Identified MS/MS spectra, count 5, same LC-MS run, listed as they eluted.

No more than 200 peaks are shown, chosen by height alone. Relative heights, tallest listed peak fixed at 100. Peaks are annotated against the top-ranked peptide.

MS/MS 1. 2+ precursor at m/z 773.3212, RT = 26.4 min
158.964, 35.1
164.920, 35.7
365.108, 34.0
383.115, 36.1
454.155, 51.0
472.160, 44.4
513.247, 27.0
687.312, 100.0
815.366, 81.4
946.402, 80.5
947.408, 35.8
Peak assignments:
513.247  y4
687.312  y6
815.366  y7
946.402  y8
472.160  b5
383.115  b4-18
454.155  b5-18
947.408  y8 M+1
Possible identities:
1. (pyro)-QDSSAQMQSSHSNR 0.90
Mods: cyclisation to pyroglutamate on the N-terminus; Backbone bonds with an ion: 5 of 13; Residues the ladder does not order: Q1-A5, H11-R14

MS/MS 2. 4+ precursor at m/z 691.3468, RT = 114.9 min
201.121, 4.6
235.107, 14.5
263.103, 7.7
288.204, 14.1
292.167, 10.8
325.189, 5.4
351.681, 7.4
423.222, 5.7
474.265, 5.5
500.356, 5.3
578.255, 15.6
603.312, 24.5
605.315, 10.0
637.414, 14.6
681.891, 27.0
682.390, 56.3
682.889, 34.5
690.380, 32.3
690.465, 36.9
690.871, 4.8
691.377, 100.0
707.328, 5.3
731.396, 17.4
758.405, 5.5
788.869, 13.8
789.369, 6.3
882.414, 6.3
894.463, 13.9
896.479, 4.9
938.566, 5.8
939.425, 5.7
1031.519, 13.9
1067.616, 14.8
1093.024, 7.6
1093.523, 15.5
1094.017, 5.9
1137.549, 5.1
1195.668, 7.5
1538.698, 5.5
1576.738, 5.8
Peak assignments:
474.265  y4
603.312  y5
731.396  y6
894.463  y7
1137.549  y9
707.328  y11^2
1576.738  y12
788.869  y12^2
939.425  y15^2
1093.024  y18^2
423.222  internal PPID
789.369  y12^2 M+1
1093.523  y18^2 M+1
1094.017  y18^2 M+2
Possible identities:
1. KGTYKPPIDSVYEFDQYKEAIDR 0.90
Mods: none; Backbone bonds with an ion: 9 of 22; Residues the ladder does not order: K1-K5, P6-I8, D9-V11, E13-F14, D15-Q16, A20-R23

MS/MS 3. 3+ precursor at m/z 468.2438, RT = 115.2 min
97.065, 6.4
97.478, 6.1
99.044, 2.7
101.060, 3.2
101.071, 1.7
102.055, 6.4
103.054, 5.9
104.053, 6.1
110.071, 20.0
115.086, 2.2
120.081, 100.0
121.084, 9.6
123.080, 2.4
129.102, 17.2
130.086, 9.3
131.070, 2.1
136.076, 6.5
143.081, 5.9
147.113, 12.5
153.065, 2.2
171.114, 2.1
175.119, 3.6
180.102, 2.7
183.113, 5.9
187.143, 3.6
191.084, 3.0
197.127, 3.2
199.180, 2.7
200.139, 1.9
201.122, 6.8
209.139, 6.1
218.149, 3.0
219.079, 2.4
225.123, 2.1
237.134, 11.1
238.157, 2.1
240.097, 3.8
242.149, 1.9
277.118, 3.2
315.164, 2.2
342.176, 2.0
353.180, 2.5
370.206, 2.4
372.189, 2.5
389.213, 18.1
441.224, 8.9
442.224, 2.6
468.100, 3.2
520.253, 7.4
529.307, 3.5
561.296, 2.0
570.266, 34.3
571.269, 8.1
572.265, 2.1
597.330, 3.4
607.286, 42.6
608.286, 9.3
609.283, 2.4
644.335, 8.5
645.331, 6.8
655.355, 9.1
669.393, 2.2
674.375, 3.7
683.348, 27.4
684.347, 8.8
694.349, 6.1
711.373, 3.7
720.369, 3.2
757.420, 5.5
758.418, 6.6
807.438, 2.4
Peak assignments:
147.113  y1
218.149  y2
389.213  y4
520.253  y5
607.286  y6
720.369  y7
237.134  b2
441.224  b4
570.266  b5
683.348  b6
342.176  b6^2
129.102  y1-18
130.086  y1-17
200.139  y2-18
201.122  y2-17
315.164  y3-17
372.189  y4-17
209.139  a2
655.355  a6
191.084  internal SM-28
219.079  internal SM
277.118  internal FE
102.055  imm(E)
104.053  imm(M)
110.071  imm(H)
120.081  imm(F)
121.084  imm(F) M+1
442.224  b4 M+1
571.269  b5 M+1
608.286  y6 M+1
684.347  b6 M+1
Possible identities:
1. HVGFELLSMGNAK 0.99
Mods: none; Backbone bonds with an ion: 9 of 12; Residues the ladder does not order: H1-V2, G3-F4, G10-N11

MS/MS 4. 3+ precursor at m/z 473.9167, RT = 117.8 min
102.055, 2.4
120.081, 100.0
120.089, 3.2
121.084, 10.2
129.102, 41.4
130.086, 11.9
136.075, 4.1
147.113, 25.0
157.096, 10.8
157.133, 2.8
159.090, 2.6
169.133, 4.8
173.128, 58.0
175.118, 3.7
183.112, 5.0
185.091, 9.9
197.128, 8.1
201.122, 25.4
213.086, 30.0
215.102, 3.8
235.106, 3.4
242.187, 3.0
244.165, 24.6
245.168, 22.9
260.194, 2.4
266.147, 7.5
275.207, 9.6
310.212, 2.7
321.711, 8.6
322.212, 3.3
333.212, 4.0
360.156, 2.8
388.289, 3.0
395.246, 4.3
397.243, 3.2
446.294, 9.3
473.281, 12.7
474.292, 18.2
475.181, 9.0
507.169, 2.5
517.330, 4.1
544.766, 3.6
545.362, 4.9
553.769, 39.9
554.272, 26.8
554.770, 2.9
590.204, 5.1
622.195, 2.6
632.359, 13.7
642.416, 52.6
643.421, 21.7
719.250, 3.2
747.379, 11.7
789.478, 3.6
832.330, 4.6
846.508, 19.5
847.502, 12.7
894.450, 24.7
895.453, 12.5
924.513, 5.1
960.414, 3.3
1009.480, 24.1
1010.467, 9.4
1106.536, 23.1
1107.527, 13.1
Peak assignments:
147.113  y1
275.207  y2
388.289  y3
517.330  y4
632.359  y5
747.379  y6
894.450  y7
1009.480  y8
1106.536  y9
553.769  y9^2
201.122  b2
129.102  y1-18
130.086  y1-17
544.766  y9-18^2
183.112  b2-18
173.128  a2
185.091  internal PD-28
213.086  internal PD
242.187  internal LK
360.156  internal PDF
475.181  internal PDFD
507.169  internal FDDE
590.204  internal PDFDD
719.250  internal PDFDDE
102.055  imm(E)
120.081  imm(F)
121.084  imm(F) M+1
554.272  y9^2 M+1
554.770  y9^2 M+2
895.453  y7 M+1
Possible identities:
1. ISLPDFDDELKK 0.99
Mods: none; Backbone bonds with an ion: 10 of 11; Residues the ladder does not order: I1-S2

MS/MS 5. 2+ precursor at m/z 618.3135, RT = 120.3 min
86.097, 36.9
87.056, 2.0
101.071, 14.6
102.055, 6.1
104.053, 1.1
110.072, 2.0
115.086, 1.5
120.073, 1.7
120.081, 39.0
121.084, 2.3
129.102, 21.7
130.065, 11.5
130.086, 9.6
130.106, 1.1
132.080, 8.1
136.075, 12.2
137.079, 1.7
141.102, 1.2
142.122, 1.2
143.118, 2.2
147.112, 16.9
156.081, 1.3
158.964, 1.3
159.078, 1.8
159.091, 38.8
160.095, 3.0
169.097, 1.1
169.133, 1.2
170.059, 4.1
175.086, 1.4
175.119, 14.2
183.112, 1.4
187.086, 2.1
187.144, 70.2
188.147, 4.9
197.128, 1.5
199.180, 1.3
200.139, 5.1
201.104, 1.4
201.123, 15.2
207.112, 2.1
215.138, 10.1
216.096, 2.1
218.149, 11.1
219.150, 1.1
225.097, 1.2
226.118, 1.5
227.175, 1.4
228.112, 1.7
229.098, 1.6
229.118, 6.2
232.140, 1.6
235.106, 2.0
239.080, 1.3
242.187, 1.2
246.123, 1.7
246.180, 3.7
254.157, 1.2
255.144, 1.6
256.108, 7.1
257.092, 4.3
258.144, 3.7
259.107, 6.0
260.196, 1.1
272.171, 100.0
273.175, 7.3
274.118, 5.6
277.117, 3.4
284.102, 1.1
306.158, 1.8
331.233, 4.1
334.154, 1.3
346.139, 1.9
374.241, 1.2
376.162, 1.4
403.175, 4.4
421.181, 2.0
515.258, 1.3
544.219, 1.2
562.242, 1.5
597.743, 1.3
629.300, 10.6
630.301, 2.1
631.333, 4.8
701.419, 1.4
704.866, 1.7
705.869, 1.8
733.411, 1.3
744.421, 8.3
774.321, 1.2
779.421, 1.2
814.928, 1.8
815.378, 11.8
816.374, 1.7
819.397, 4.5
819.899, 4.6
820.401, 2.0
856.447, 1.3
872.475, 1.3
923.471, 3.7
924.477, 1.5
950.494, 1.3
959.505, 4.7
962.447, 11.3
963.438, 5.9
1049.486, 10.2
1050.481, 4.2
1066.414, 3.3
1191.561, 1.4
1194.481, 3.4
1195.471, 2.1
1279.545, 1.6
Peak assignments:
147.112  y1
260.196  y2
374.241  y3
631.333  y5
744.421  y6
872.475  y7
959.505  y8
277.117  b2
129.102  y1-18
130.086  y1-17
242.187  y2-18
259.107  b2-18
346.139  b3-18
102.055  a1
86.097  imm(L/I)
87.056  imm(N)
101.071  imm(Q)
120.081  imm(F)
121.084  imm(F) M+1
130.106  y1-18 M+1
Possible identities:
1. (ac)-SFSQLEQNIK 0.90
Mods: acetylation on the N-terminus; Backbone bonds with an ion: 7 of 9; Residues the ladder does not order: S1-F2, E6-Q7

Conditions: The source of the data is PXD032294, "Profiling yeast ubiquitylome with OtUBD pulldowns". Origin (species): Saccharomyces cerevisiae. Sample details: material: whole cell lysate, affinity pulldown eluate; medium: YPD; time: mid-exponential phase. Protease for the digest: trypsin. What were the spectra measured on? Q Exactive.